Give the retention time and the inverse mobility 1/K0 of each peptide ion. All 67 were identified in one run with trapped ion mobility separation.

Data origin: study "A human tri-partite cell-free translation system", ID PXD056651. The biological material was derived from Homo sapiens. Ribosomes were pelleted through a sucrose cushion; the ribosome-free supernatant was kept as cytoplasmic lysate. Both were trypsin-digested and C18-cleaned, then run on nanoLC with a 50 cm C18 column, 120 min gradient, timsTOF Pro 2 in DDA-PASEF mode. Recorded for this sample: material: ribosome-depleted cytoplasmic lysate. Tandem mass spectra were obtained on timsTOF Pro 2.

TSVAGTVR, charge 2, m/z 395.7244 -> 1/K0 0.745, RT 13.9 min
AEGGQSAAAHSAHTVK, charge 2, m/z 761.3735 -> 1/K0 1.115, RT 8.8 min
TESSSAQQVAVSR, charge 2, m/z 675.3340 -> 1/K0 0.938, RT 18.4 min
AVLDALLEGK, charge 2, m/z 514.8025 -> 1/K0 0.877, RT 78.6 min
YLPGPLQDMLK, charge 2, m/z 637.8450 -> 1/K0 0.927, RT 89.4 min
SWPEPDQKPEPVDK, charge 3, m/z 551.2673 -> 1/K0 0.765, RT 38.5 min
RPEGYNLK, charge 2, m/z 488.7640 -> 1/K0 0.824, RT 14.4 min
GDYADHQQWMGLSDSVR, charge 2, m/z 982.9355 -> 1/K0 1.133, RT 59.9 min
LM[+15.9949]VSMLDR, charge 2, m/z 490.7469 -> 1/K0 0.813, RT 55.1 min
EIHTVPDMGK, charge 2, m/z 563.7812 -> 1/K0 0.889, RT 28.3 min
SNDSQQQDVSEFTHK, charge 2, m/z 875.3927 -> 1/K0 1.080, RT 26.3 min
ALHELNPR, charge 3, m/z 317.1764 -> 1/K0 0.672, RT 17.0 min
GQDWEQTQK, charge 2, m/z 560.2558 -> 1/K0 0.871, RT 16.7 min
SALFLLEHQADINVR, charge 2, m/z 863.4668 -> 1/K0 1.137, RT 78.0 min
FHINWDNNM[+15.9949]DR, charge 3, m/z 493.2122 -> 1/K0 0.732, RT 47.7 min
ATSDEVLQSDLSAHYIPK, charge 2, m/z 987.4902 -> 1/K0 1.166, RT 64.9 min
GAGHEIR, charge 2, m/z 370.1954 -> 1/K0 0.724, RT 8.4 min
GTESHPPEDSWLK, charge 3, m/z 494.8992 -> 1/K0 0.735, RT 38.3 min
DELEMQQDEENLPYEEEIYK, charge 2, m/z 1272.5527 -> 1/K0 1.267, RT 79.1 min
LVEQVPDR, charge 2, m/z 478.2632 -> 1/K0 0.784, RT 28.1 min
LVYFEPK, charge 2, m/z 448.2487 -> 1/K0 0.805, RT 52.1 min
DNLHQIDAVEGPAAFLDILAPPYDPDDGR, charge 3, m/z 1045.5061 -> 1/K0 1.051, RT 105.0 min
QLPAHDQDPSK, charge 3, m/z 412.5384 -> 1/K0 0.776, RT 11.2 min
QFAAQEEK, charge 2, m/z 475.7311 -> 1/K0 0.814, RT 13.8 min
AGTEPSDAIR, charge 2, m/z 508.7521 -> 1/K0 0.809, RT 19.8 min
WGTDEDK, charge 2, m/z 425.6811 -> 1/K0 0.737, RT 14.5 min
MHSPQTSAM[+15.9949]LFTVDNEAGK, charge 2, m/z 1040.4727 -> 1/K0 1.158, RT 52.4 min
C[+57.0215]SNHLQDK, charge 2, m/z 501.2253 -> 1/K0 0.806, RT 7.6 min
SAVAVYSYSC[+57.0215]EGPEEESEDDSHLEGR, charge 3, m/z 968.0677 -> 1/K0 1.062, RT 52.9 min
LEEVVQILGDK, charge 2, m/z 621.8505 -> 1/K0 0.906, RT 73.4 min
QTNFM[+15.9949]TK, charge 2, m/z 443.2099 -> 1/K0 0.779, RT 12.0 min
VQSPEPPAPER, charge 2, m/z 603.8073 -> 1/K0 0.875, RT 27.7 min
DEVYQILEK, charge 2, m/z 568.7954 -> 1/K0 0.907, RT 63.9 min
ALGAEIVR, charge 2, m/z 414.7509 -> 1/K0 0.775, RT 39.5 min
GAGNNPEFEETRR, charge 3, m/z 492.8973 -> 1/K0 0.733, RT 17.5 min
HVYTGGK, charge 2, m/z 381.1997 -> 1/K0 0.753, RT 8.2 min
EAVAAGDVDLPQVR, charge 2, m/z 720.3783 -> 1/K0 0.979, RT 62.0 min
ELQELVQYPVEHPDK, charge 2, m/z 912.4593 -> 1/K0 1.118, RT 60.8 min
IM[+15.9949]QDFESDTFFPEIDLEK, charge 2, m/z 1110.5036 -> 1/K0 1.230, RT 100.7 min
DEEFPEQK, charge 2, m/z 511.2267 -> 1/K0 0.827, RT 24.2 min
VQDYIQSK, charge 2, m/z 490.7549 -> 1/K0 0.814, RT 21.9 min
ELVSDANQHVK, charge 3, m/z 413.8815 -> 1/K0 0.735, RT 18.3 min
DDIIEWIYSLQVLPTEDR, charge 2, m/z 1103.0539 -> 1/K0 1.217, RT 105.8 min
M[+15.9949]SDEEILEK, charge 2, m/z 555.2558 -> 1/K0 0.847, RT 29.4 min
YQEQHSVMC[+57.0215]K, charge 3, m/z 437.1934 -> 1/K0 0.777, RT 12.8 min
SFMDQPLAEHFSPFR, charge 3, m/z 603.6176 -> 1/K0 0.860, RT 85.4 min
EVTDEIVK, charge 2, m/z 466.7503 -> 1/K0 0.810, RT 32.8 min
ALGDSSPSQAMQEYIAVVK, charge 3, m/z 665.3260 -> 1/K0 0.904, RT 87.0 min
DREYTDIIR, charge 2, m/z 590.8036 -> 1/K0 0.904, RT 40.5 min
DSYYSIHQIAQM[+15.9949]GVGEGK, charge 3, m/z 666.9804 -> 1/K0 0.901, RT 56.3 min
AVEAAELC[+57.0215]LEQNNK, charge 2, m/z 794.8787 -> 1/K0 1.067, RT 49.4 min
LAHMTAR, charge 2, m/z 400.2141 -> 1/K0 0.770, RT 9.9 min
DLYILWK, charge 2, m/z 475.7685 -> 1/K0 0.795, RT 89.0 min
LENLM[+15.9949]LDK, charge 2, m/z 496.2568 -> 1/K0 0.819, RT 41.3 min
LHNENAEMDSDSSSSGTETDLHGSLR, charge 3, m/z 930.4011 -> 1/K0 1.062, RT 32.5 min
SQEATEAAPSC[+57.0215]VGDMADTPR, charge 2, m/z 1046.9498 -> 1/K0 1.148, RT 47.5 min
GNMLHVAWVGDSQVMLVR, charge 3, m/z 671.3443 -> 1/K0 0.957, RT 86.5 min
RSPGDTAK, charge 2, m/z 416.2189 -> 1/K0 0.750, RT 1.3 min
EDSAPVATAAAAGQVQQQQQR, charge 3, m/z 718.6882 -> 1/K0 0.986, RT 40.7 min
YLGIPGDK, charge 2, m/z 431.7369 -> 1/K0 0.775, RT 45.7 min
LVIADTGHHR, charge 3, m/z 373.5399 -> 1/K0 0.712, RT 15.9 min
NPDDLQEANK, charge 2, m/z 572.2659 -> 1/K0 0.857, RT 15.5 min
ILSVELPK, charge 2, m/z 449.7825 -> 1/K0 0.788, RT 65.0 min
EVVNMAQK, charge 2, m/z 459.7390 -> 1/K0 0.789, RT 20.4 min
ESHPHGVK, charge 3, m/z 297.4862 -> 1/K0 0.656, RT 1.5 min
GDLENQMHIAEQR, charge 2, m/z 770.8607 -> 1/K0 1.024, RT 38.9 min
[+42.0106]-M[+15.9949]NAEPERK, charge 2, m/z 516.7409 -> 1/K0 0.823, RT 9.5 min